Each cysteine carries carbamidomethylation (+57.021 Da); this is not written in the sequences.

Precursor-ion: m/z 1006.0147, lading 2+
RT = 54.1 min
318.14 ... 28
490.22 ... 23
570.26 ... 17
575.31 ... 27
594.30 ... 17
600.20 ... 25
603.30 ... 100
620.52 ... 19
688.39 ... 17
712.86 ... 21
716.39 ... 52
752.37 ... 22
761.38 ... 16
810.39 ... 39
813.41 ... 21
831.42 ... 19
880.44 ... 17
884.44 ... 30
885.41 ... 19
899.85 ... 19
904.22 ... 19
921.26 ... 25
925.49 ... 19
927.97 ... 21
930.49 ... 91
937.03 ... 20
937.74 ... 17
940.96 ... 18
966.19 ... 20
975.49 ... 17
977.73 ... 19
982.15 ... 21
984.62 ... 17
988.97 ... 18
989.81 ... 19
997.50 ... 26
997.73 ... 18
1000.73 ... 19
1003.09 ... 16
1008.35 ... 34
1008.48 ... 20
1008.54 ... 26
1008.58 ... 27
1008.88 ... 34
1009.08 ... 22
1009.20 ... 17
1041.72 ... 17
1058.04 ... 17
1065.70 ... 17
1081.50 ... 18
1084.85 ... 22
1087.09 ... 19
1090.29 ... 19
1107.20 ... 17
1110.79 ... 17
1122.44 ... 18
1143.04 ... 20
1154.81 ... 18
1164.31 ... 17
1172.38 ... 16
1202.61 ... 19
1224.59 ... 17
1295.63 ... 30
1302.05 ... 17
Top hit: GVWFLLDVNSAGGTYLNGK
Estimated probability: 99%
PTMs: none
Calculated mass: 2010.0211 Da
Mass error: -3.1 ppm
Share of listed intensity explained: 37%
Bond coverage: 12 of 18
Protein match: PPP1R8 (NIPP1, A0AA51UAM6)
Protein positions: 251-269
Precursor neutral mass: 2010.015 Da
Residues whose order the peaks leave open: W3-F4, N9-S10, G13-T14, Y15-L16, N17-K19
Fragment annotation:
318.14,y3
594.30,y5
752.37,y7
880.44,y9
1081.50,y11
1295.63,y13
761.38,y15²⁺
927.97,y17²⁺
977.73,y18²⁺
490.22,b4
603.30,b5
716.39,b6
831.42,b7
930.49,b8
1202.61,b11
813.41,b7-H2O
575.31,a5
688.39,a6

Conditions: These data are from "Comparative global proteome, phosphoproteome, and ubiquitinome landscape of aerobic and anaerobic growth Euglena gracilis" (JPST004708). The sample under study is from Euglena gracilis. Experimental condition: strain: NIES-48; material: cells; treatment: anaerobic (sealed, dark, no shaking, 2 days); medium: nitrogen-free modified Cramer-Myers medium pH 3.5; extract: K-epsilon-GG ubiquitin remnant peptide enrichment; method: timsTOF HT, 60 min gradient, DDA. The digesting enzyme was trypsin. Fragments were measured at unit resolution, so match them within 0.5 m/z.